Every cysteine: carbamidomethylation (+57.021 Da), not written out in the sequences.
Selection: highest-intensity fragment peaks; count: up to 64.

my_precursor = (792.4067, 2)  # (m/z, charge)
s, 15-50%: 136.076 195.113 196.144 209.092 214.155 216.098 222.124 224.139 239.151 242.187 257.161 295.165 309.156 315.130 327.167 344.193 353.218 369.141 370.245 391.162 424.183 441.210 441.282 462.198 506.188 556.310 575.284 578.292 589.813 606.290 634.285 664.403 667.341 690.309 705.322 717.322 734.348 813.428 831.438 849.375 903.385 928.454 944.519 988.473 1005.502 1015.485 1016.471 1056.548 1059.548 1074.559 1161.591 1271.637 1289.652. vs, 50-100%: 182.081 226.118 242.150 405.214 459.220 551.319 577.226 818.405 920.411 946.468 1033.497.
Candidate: TNKDFQDAIKQLY, 0.99
Elemental formula: C71H110N18O23; Error: -0.2 ppm; Explained intensity: 61%; Bonds covered: 11 of 12; Organism: Caenorhabditis elegans; Precursor neutral mass: 1582.799 Da
Peak labels: 182.08 is y1; 295.17 is y2; 551.32 is y4; 664.40 is y5; 216.10 is b2; 344.19 is b3; 459.22 is b4; 606.29 is b5; 734.35 is b6; 849.38 is b7; 920.41 is b8; 1033.50 is b9; 1161.59 is b10; 1289.65 is b11; 405.21 is y3-18; 327.17 is b3-17; 441.21 is b4-18; 717.32 is b6-17; 903.39 is b8-17; 1015.49 is b9-18; 1016.47 is b9-17; 1271.64 is b11-18; 578.29 is a5; 1005.50 is a9; 214.16 is int(QL-28); 242.15 is int(QL); 242.19 is int(IK); 257.16 is int(KQ); 315.13 is int(QDA); 370.25 is int(IKQ); 391.16 is int(DFQ); 441.28 is int(AIKQ); 462.20 is int(FQDA); 506.19 is int(DFQD); 136.08 is immonium Y

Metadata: The sample material stems from Caenorhabditis elegans. Sample conditions: strain: syp-4::ha(ie29); gfp::cosa-1(meIs8); genotype: HA-tagged SYP-4, GFP-tagged COSA-1; material: meiotic nuclei from germline; time: young adult (48 hours after L1); medium: peptone-enriched nematode growth medium with E. coli OP50; treatment: bait: anti-HA antibody (SYP-4::HA); extract: anti-HA immunoprecipitation, in-gel digestion. The proteins were cleaved with chymotrypsin.